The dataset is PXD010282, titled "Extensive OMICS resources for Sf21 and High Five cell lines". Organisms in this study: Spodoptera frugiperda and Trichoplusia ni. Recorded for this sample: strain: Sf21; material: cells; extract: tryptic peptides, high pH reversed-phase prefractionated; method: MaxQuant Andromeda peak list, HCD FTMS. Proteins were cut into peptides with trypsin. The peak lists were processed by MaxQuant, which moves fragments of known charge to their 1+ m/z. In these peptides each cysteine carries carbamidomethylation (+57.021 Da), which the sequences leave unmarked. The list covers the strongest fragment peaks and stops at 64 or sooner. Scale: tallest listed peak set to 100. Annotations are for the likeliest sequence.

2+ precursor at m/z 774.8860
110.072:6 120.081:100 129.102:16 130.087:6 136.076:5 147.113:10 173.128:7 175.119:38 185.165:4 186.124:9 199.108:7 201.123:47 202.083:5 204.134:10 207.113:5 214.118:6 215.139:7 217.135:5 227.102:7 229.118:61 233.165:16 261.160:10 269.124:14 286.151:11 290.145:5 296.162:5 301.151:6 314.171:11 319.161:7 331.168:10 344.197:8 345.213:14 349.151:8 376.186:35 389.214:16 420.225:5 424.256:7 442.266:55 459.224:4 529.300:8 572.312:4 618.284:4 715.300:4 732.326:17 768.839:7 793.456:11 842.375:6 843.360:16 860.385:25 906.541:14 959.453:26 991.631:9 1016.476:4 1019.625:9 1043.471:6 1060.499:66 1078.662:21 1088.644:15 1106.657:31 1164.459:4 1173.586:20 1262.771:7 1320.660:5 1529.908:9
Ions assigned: Imm-F = 120.081, y1 = 175.119, a2 = 201.123, int. IT = 215.139, b2 = 229.118, int. LF-CO = 233.165, int. LF = 261.160, y2 = 290.145, b3 = 376.186, y3 = 389.214, int. ITVQ = 442.266, b5-H2O = 572.312, y5 = 618.284, y6-NH3 = 715.300, y6 = 732.326, y7-H2O = 842.375, y7-NH3 = 843.360, y7 = 860.385, y8 = 959.453, y9-NH3 = 1043.471, y9 = 1060.499, y10 = 1173.586, y11 = 1320.660
Peptide matches:
1. DLFITVQNNDVDR: 0.99
Precursor error: -0.3 ppm
Cleavages seen: 10 of 12
Stretches of unproven order: D1-L2, N9-D10